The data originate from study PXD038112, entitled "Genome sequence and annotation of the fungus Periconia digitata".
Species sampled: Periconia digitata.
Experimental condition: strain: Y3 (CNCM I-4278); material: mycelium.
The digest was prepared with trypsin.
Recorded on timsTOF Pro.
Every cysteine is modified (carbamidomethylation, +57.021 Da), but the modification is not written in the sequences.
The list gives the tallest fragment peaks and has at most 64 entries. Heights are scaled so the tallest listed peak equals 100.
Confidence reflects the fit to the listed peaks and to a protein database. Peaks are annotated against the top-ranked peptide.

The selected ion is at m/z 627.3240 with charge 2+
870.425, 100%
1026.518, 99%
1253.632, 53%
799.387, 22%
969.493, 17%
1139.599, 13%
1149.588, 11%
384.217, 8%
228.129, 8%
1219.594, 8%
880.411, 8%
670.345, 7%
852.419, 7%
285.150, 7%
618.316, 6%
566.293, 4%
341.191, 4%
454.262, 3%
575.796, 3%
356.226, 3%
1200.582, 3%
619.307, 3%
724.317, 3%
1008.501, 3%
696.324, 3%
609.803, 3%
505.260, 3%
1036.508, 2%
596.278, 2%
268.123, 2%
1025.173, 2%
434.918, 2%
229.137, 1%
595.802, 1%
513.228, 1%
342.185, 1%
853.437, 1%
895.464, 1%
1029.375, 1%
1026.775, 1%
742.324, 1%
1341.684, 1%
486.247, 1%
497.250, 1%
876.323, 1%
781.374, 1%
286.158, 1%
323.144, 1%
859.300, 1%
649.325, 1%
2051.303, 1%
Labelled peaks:
* 228.129 = b2
* 268.123 = b3-NH3
* 285.150 = b3
* 341.191 = y3
* 356.226 = a4
* 384.217 = b4
* 566.293 = b6-H2O
* 618.316 = p-H2O²⁺
* 670.345 = y6
* 781.374 = y7-H2O
* 799.387 = y7
* 852.419 = y8-H2O
* 870.425 = y8
* 969.493 = y9
* 1008.501 = y10-H2O
* 1026.518 = y10
* 1139.599 = y11
* 1253.632 = p
Candidates: {"NLGVAETDLGHK": "almost certain, 99%"}
Modified residues: none | Molecular formula: C53H88N16O19 | Monoisotopic mass: 1252.6412 Da | Error: -6.2 ppm | Share of listed intensity explained: 82% | Backbone bonds with an ion: 7 of 11 | Source protein: Vacuolar protein sorting-associated protein 17 (PDIGIT_LOCUS7819, A0A9W4UH22) | Residues: 304-315 | Precursor neutral mass: 1252.633 Da | Order not fixed by the main ion series: T7-L9, G10-K12